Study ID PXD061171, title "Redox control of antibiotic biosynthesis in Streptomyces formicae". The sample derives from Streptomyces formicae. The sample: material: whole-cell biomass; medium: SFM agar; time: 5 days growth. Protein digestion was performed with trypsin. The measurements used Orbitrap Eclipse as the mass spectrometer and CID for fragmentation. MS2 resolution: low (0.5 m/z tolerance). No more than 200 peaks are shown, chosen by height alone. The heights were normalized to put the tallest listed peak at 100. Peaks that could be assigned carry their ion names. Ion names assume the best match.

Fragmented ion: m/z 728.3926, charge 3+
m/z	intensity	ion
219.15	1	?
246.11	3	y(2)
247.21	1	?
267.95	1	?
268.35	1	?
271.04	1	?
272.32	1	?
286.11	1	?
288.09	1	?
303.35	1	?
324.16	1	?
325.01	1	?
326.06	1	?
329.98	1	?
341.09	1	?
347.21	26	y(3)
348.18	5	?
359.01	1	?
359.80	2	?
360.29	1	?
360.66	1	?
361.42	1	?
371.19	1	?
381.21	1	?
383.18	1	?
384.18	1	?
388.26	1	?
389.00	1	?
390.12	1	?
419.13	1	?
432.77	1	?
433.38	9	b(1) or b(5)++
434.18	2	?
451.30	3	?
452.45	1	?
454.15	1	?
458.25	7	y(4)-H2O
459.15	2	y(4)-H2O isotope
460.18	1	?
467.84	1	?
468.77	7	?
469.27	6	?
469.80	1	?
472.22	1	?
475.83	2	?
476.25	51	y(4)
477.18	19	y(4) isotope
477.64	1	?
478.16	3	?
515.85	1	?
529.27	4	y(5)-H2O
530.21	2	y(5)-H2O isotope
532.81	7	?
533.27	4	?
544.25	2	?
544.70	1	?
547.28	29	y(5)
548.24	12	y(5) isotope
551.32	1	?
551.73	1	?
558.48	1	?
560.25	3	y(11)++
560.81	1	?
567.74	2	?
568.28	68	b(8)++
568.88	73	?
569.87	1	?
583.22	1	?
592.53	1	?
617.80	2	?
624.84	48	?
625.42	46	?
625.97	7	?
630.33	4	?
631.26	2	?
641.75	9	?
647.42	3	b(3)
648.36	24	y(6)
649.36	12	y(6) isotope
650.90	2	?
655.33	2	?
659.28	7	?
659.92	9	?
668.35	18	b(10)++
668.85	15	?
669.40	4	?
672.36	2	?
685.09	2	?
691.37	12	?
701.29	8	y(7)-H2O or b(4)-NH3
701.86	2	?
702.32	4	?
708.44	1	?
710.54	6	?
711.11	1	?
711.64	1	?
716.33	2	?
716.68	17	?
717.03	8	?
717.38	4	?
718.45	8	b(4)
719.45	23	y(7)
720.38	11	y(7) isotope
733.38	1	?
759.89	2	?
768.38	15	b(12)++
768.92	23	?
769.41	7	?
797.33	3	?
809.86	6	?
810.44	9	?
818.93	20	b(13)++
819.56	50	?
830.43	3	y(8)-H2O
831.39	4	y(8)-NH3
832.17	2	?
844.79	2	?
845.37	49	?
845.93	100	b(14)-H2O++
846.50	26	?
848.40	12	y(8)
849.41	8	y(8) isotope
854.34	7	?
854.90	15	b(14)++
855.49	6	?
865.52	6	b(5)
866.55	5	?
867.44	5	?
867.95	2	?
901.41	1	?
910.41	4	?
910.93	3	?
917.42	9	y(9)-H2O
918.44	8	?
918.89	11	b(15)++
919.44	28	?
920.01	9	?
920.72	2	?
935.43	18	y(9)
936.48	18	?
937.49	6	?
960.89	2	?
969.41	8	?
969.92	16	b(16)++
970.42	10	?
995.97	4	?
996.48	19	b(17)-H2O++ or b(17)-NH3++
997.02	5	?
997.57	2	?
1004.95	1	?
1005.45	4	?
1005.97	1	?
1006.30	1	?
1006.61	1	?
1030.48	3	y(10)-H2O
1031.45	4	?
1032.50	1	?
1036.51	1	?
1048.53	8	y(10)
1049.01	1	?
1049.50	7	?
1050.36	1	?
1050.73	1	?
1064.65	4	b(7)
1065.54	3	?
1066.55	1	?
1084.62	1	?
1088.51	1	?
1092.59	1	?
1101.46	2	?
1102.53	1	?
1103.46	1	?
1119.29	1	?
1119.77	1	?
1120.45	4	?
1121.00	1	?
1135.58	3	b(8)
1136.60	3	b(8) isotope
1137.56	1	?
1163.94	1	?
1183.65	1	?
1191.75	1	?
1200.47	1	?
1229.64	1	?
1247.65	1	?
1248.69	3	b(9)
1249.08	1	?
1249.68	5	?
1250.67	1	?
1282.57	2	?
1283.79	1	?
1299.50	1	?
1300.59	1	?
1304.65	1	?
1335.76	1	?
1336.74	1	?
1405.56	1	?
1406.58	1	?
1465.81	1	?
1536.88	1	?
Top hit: [TMTpro]-QTLAFAQALSEATAETAR
Match confidence: 99%
Mods: a TMTpro tag on the N-terminus; Share of listed intensity explained: 46%; Cleavages seen: 13 of 17; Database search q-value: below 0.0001; Observed mass: 2182.156 Da; Order not fixed by the main ion series: Q1-L3, A6-Q7, A17-R18